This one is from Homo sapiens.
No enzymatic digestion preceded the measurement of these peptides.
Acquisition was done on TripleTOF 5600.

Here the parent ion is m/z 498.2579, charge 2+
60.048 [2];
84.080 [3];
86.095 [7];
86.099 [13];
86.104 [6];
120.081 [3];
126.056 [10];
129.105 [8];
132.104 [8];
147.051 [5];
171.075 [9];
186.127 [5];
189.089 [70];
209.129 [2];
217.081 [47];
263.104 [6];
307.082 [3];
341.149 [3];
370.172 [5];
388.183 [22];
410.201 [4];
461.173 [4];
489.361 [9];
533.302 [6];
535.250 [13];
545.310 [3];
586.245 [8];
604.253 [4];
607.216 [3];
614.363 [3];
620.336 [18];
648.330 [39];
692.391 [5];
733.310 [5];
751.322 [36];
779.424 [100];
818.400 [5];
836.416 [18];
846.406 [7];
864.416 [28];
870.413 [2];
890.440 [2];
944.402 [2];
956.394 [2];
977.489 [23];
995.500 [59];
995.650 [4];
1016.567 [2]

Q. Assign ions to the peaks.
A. imm K-NH3 = 84.080, imm L/I = 86.095, imm F = 120.081, y1 = 132.104, a2 = 189.089, b2 = 217.081, int SGKD = 388.183, b6-H2O = 586.245, b6 = 604.253, y6 = 692.391, b7-H2O = 733.310, b7 = 751.322, y7 = 779.424, a8 = 836.416, b8-H2O = 846.406, b8 = 864.416, precursor = 995.500

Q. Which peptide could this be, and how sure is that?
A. SESGKDFLL (secure, 99%)

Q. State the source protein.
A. Zinc finger protein 552 (ZNF552, Q9H707), residues 172 to 180.

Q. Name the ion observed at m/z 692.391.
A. Peak at m/z 692.391, assigned y6: the last 6 residues (GKDFLL), charge 1+.

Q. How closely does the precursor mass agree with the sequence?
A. Taking 498.2558 as the calculated m/z, the error equals +4.1 ppm.